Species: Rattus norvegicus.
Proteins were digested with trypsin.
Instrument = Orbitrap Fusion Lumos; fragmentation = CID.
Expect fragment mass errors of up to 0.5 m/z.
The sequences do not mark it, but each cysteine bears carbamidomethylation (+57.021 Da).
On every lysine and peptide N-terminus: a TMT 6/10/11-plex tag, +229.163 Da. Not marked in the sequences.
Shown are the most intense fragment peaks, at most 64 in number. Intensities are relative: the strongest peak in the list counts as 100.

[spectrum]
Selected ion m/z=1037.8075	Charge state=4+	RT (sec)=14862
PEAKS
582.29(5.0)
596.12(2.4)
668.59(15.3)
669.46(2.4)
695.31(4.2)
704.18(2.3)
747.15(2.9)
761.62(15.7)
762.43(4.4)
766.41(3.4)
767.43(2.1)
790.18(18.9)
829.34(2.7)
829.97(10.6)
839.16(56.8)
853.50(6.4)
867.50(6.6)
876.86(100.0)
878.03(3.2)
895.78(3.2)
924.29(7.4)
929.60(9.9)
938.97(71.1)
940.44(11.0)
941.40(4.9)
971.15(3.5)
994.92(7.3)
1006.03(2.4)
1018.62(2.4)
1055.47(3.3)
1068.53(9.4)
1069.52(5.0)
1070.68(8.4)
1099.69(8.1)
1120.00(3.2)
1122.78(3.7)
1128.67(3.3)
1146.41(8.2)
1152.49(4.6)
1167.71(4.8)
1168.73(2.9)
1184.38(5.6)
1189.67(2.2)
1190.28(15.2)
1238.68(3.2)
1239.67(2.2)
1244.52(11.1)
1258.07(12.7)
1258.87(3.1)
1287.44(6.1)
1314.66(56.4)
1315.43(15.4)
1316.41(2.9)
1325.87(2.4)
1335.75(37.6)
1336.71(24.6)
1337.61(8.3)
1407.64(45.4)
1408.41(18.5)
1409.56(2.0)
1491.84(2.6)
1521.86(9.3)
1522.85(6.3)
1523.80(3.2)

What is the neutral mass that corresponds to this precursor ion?
A neutral mass of 4147.201 Da follows from (m/z − 1.00728) × 4.

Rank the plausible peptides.
KVFIEDVSKEFVEEFIWPAVQSSALYEDR
P(correct): 99%

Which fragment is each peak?
y4+ = 582.29, y5+ = 695.31, y6+ = 766.41, y7+ = 853.50, y8+ = 940.44, y9+ = 1068.53, y10+ = 1167.71, y11+ = 1238.68, y12+ = 1335.75, y13+ = 1521.86, y13++ = 761.62, b14++ = 1184.38, b14+++ = 790.18, b15++ = 1258.07, b15+++ = 839.16, b16++ = 1314.66, b16+++ = 876.86, b17++ = 1407.64, b17+++ = 938.97, b22+++ = 1099.69, b4-NH3+ = 929.60, b2-H2O+ or y12++ = 668.59, y6+ 13C = 767.43, y8+ 13C = 941.40, y9+ 13C = 1069.52, y10+ 13C = 1168.73, y11+ 13C = 1239.67, y12+ 13C = 1336.71, y13+ 13C = 1522.85

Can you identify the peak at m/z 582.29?
m/z 582.29 is identified as y4+, representing the last 4 residues (YEDR), charge 1+.

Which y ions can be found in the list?
y4, y5, y6, y7, y8, y9, y10, y11, y12 and y13.

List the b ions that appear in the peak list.
b14, b15, b16, b17 and b22.